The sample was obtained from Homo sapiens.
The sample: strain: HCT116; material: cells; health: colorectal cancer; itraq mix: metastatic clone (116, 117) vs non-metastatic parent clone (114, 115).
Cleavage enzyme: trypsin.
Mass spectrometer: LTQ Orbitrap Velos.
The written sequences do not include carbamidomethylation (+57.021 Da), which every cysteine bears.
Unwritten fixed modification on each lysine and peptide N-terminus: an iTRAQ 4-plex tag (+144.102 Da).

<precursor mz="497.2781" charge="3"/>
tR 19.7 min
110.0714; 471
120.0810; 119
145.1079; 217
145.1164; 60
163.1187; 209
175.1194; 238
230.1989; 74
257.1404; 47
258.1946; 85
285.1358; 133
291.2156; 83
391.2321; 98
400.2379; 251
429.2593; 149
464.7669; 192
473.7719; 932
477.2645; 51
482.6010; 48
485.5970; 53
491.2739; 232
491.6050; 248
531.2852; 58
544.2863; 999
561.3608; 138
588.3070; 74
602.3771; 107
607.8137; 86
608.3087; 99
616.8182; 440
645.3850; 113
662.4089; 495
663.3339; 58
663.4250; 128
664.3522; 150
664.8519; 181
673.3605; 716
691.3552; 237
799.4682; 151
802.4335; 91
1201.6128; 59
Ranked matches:
1. LGNDFHTNKR, very strong, 99%
Elemental formula: C59[13C]6H104N20[15N]2O18 | Error: +5.6 ppm | Matched intensity: 74% | Bonds covered: 8 of 9 | Protein: Small ribosomal subunit protein eS17 (RPS17, P08708) | Measured neutral mass: 1488.812 Da
Fragment assignments:
110.0714; 471 <Imm-H>
120.0810; 119 <Imm-F>
145.1079; 217 <unassigned>
145.1164; 60 <unassigned>
163.1187; 209 <unassigned>
175.1194; 238 <y(1)>
230.1989; 74 <a(1)>
257.1404; 47 <int(FH-CO)>
258.1946; 85 <b(1)>
285.1358; 133 <int(FH)>
291.2156; 83 <unassigned>
391.2321; 98 <y(5)-H2O++>
400.2379; 251 <y(5)++>
429.2593; 149 <b(3)>
464.7669; 192 <y(6)-H2O++>
473.7719; 932 <y(6)++>
477.2645; 51 <unassigned>
482.6010; 48 <unassigned>
485.5970; 53 <unassigned>
491.2739; 232 <p-H2O+++>
491.6050; 248 <p-NH3+++>
531.2852; 58 <y(7)++>
544.2863; 999 <b(4)>
561.3608; 138 <y(3)>
588.3070; 74 <y(8)++>
602.3771; 107 <unassigned>
607.8137; 86 <y(9)-H2O++>
608.3087; 99 <y(9)-NH3++>
616.8182; 440 <y(9)++>
645.3850; 113 <y(4)-NH3>
662.4089; 495 <y(4)>
663.3339; 58 <unassigned>
663.4250; 128 <unassigned>
664.3522; 150 <unassigned>
664.8519; 181 <unassigned>
673.3605; 716 <unassigned>
691.3552; 237 <b(5)>
799.4682; 151 <y(5)>
802.4335; 91 <unassigned>
1201.6128; 59 <unassigned>